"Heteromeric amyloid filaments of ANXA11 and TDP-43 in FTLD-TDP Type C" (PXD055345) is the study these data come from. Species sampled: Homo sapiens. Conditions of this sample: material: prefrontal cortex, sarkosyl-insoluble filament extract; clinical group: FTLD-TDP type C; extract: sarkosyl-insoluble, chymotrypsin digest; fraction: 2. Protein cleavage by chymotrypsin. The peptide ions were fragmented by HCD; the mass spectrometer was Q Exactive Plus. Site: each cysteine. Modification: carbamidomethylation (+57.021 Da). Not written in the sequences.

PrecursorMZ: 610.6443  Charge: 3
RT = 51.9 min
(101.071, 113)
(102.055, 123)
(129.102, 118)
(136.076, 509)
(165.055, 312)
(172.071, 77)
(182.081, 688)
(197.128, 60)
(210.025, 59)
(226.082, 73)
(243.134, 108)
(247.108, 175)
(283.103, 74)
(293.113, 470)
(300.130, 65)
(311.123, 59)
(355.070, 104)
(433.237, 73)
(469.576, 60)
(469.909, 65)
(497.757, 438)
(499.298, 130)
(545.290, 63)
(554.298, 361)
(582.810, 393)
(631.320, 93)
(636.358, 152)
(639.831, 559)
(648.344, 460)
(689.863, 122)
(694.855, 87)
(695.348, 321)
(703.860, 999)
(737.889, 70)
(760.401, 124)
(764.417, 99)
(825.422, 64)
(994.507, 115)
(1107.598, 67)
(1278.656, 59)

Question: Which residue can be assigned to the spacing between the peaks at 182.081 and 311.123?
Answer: Spacing 129.042 -> glutamate (E), residue mass 129.043.

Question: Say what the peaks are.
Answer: {"y1": 182.081, "y2": 311.123, "b4": 499.298, "b5": 636.358, "b6": 764.417, "b7^2": 433.237, "b8": 994.507, "b8^2": 497.757, "b9": 1107.598, "b9^2": 554.298, "b10^2": 582.810, "b11": 1278.656, "b11^2": 639.831, "b12^2": 703.860, "b13^2": 760.401, "y2-18": 293.113, "b9-18^2": 545.290, "b11-17^2": 631.320, "b12-18^2": 694.855, "b12-17^2": 695.348, "int. GN": 172.071, "int. EL": 243.134, "int. GNQ": 300.130, "immonium Q": 101.071, "immonium E": 102.055, "immonium Y": 136.076}

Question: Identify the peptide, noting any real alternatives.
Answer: {"TRLQHQTELGNQLEY": 0.99}